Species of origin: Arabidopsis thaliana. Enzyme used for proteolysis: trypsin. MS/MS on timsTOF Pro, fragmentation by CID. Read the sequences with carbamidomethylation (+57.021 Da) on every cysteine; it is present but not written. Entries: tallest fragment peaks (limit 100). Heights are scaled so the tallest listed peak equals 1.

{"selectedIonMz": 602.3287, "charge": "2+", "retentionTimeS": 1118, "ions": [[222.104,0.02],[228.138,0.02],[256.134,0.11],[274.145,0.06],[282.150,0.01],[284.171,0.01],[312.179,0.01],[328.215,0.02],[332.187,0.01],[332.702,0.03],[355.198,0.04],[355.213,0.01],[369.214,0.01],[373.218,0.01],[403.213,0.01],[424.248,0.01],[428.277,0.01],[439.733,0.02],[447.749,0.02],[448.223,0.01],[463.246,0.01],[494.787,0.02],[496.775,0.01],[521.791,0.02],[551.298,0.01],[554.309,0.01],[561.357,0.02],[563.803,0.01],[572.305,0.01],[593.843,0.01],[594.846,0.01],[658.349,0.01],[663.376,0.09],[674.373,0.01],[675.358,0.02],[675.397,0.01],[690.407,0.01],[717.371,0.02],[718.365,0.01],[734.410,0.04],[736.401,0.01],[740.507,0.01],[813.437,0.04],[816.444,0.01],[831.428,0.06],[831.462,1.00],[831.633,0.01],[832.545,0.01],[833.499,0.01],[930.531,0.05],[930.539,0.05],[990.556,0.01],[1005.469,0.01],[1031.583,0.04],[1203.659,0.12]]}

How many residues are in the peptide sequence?
11 residues in total.

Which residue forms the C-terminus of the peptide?
Arginine, R.

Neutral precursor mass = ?
1202.643 Da, obtained as 2 × (m/z − 1.00728).

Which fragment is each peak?
463.246	y3 +CKR
663.376	y5 +SL
332.187	y5++
734.410	y6 +A
831.462	y7 +P
930.531	y8 +V
1031.583	y9 +T
274.145	b3 +TAT
373.218	b4 +V
717.371	y6-NH3
813.437	y7-H2O
256.134	b3-H2O
355.198	b4-H2O

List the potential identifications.
TATVPASLCKR - 99%

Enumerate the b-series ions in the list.
b3 and b4.

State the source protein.
Large ribosomal subunit protein eL20w (RPL18AD, Q8L7K0), residues 128 to 138; number of other genes with the same peptide: 2.

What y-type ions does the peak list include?
y3, y5, y6, y7, y8 and y9.

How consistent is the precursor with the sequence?
With a calculated m/z of 602.3293, the error comes to -1.1 ppm.